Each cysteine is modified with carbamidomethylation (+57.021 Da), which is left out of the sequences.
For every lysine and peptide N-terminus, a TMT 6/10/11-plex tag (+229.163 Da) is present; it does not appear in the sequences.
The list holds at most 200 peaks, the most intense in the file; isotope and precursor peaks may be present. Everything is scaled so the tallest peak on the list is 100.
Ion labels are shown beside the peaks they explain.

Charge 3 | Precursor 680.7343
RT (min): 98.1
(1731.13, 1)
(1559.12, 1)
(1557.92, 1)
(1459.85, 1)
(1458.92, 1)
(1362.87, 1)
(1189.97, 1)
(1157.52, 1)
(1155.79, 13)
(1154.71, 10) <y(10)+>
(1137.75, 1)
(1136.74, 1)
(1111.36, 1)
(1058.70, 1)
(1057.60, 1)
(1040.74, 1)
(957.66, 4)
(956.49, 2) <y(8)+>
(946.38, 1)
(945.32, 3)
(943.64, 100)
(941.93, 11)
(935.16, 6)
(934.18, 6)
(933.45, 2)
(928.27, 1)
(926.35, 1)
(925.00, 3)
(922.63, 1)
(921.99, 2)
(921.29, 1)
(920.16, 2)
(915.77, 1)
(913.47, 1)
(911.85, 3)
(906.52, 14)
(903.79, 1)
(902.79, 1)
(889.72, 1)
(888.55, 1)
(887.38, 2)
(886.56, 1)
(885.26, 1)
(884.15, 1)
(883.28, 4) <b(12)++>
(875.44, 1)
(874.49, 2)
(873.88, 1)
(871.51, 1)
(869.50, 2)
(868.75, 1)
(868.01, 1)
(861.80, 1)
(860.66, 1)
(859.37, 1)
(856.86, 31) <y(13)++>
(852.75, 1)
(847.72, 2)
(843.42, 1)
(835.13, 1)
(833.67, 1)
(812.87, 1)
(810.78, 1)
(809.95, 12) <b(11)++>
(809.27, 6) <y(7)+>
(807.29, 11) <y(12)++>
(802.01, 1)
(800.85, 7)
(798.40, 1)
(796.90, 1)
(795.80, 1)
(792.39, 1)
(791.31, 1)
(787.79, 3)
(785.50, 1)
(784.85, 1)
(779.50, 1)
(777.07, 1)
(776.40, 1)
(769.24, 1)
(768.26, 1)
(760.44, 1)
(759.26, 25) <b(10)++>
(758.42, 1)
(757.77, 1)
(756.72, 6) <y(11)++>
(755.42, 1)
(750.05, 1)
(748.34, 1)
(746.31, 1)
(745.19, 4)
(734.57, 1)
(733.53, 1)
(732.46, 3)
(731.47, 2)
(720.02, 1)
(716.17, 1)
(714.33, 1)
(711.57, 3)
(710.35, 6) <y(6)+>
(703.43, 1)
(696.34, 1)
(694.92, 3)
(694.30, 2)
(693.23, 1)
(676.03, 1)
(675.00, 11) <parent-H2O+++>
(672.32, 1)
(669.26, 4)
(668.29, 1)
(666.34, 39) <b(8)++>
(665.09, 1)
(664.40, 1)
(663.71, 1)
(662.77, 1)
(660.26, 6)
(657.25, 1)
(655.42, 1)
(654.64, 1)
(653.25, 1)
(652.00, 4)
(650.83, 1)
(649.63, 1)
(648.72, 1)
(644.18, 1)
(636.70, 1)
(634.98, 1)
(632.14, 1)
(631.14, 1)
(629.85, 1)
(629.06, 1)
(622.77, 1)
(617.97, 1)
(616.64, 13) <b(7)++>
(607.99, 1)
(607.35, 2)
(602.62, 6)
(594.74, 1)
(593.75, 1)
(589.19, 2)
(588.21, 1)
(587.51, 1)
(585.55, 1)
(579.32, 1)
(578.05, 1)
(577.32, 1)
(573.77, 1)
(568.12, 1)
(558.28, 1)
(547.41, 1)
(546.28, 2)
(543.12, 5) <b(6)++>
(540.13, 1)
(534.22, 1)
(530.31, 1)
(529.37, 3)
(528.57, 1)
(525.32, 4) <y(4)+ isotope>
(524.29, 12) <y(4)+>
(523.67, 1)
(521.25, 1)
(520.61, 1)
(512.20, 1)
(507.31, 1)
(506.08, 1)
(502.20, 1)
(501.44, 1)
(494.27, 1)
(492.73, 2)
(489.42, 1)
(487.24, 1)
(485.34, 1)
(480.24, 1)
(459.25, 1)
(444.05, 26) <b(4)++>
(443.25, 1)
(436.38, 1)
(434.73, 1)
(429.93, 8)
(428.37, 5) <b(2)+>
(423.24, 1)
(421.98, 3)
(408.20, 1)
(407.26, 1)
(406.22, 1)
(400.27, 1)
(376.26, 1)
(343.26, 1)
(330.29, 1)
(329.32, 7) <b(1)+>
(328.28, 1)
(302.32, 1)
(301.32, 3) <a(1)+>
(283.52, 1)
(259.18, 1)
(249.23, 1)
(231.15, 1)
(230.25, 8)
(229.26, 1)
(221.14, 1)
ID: VVTKPTFVGETFTR
Estimated confidence: confident
Could also be: none in contention
Backbone bonds with an ion: 10 of 13; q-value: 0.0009; Neutral mass: 2039.181 Da; Stretches of unproven order: P5-T6, G9-E10, T13-R14

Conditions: The analysed material came from Paratrimastix pyriformis. Sample conditions: material: cells; tmt channels: differential centrifugation subcellular fractions (LOPIT). Peptides were generated by digestion with trypsin. Fragmentation was carried out by CID, with Orbitrap Fusion as the instrument. Expect fragment mass errors of up to 0.5 m/z.